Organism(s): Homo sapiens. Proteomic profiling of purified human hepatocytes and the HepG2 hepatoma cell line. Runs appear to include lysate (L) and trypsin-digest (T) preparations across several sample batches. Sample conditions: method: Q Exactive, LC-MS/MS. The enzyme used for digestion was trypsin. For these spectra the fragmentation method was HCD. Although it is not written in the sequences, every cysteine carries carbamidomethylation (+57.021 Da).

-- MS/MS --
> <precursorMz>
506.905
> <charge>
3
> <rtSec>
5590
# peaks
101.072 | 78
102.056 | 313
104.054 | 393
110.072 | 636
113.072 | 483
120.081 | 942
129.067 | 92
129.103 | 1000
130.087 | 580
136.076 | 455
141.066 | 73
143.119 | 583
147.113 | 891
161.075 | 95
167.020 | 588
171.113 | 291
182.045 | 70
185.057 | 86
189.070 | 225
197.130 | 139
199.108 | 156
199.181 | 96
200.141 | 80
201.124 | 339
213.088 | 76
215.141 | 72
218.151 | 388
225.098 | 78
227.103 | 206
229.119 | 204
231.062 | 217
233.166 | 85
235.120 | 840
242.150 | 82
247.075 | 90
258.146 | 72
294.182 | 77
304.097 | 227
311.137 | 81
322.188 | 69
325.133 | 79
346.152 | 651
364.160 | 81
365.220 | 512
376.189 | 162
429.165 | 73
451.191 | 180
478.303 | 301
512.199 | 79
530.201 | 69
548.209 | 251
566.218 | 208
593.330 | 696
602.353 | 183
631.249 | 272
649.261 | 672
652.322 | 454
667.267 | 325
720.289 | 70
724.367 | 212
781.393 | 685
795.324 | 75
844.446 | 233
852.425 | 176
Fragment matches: y1-H2O at 129.10, F immonium at 120.08, y1 at 147.11, b2 at 235.12, y5 at 593.33, y7 at 781.39, b6-H2O at 649.26, b3-H2O at 346.15, H immonium at 110.07, y1-NH3 at 130.09, y3 at 365.22, M immonium at 104.05, y2 at 218.15, y2-NH3 at 201.12, b6 at 667.27, E immonium at 102.06, y4 at 478.30, b5-H2O at 548.21, int GMD at 304.10, int GM at 189.07, y6 at 724.37, b5 at 566.22, int PE at 227.10, int DI at 229.12, b4 at 451.19, y8 at 852.43, int DIF at 376.19, int PE-CO at 199.11, int GM-CO at 161.08, int AG at 129.07, int MD at 247.08, b3 at 364.16, y2-H2O at 200.14, b6-H2O++ at 325.13, b10-H2O++ at 512.20, int AG-CO at 101.07, b8 at 795.32, b7-H2O at 720.29
Proposed sequence: HPESN(deam)TAGMDIFAK
Match confidence: 0.99
Modifications: deamidation on N5
Chemical formula: C65H99N17O23S
Monoisotopic mass: 1517.6820 Da
Explained intensity: 72%
Bond coverage: 12 of 13
From protein: Chloride intracellular channel protein 4 (CLIC4, Q9Y696)
Species: Homo sapiens
Observed mass: 1517.693 Da
Order taken from the database: H1-P2